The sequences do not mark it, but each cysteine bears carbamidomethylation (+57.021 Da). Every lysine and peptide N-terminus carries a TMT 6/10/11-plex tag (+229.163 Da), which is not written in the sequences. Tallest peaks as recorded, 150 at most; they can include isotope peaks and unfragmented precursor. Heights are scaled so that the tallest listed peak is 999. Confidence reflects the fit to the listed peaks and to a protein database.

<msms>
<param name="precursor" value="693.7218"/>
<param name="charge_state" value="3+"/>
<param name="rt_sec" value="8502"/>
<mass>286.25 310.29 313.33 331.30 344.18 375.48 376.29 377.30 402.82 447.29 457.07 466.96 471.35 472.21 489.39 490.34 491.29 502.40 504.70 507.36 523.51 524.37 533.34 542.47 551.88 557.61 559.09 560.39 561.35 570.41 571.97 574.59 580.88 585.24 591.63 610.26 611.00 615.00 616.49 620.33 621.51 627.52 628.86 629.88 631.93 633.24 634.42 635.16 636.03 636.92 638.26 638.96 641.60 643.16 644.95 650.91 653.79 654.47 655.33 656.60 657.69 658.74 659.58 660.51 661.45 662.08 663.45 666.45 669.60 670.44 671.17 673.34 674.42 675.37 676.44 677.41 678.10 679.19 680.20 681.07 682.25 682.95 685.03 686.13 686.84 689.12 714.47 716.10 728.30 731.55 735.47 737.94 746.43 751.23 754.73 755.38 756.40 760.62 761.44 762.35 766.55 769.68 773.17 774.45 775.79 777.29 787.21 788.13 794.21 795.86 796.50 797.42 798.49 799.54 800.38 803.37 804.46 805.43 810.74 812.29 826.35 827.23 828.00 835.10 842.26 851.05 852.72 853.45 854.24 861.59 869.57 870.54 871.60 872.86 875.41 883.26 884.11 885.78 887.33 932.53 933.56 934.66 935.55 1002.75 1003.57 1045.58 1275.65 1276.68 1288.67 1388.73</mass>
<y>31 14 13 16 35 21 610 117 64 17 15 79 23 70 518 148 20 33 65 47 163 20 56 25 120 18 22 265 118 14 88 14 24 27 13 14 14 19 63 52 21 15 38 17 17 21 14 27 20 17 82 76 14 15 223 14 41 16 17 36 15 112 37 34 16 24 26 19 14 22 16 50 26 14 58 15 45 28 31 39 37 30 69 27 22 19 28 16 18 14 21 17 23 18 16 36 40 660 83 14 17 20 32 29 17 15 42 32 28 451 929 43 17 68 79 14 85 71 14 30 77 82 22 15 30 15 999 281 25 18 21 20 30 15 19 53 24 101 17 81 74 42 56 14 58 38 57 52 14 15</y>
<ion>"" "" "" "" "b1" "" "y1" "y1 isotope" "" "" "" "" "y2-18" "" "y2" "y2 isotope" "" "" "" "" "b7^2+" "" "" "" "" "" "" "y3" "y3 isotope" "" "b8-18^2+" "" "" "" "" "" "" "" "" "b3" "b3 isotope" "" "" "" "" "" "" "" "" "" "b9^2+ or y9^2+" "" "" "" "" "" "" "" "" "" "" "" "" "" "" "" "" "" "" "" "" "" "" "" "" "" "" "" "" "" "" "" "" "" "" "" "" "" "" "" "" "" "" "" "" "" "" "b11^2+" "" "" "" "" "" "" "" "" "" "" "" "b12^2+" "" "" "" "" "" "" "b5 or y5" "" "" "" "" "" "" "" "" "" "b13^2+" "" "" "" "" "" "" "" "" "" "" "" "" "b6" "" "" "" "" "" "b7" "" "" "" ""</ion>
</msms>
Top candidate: NFEALQIDDIMAIK
Reliability: 0.99
Lower-ranked matches: none close
Modifications: only the fixed ones; Elemental formula: C88[13C]8H157N19[15N]2O27S; Precursor mass error: -2.5 ppm; Matched intensity: 45%; Bonds covered: 7 of 13; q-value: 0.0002; Precursor neutral mass: 2078.144 Da

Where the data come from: The sample was prepared from Homo sapiens. Peptides were produced with trypsin as the protease. The spectra come from Orbitrap Fusion Lumos, and fragmentation was by CID. Fragments were measured at unit resolution, so match them within 0.5 m/z.